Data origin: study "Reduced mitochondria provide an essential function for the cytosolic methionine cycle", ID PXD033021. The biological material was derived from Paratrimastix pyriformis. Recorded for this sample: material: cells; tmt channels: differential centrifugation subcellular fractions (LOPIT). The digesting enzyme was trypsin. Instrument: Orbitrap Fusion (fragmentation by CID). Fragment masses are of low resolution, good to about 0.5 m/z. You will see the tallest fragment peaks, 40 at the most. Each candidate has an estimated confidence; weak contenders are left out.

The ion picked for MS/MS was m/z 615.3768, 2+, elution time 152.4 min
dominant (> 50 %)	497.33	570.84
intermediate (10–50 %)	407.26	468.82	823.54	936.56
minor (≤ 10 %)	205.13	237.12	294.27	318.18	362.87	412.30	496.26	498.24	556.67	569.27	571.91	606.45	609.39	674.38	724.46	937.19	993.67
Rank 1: (+229.16)-LVNPAVIGFA
Match probability: 99%
Runners-up: none close
Modified residues: a TMT 6/10/11-plex tag on the N-terminus
Error: +0.6 ppm
Share of listed intensity explained: 23%
Cleavages seen: 4 of 9
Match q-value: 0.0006
Taxon: Paratrimastix pyriformis
Precursor neutral mass: 1228.739 Da
Cleavage: one end was not made by the enzyme
Residues whose order the peaks leave open: L1-A5, F9-A10
Ions assigned:
* 237.12 = y2 +FA
* 294.27 = y3 +G
* 407.26 = y4 +I
* 724.46 = b5
* 823.54 = b6 +V
* 936.56 = b7 +I
* 993.67 = b8 +G
* 606.45 = precursor-H2O++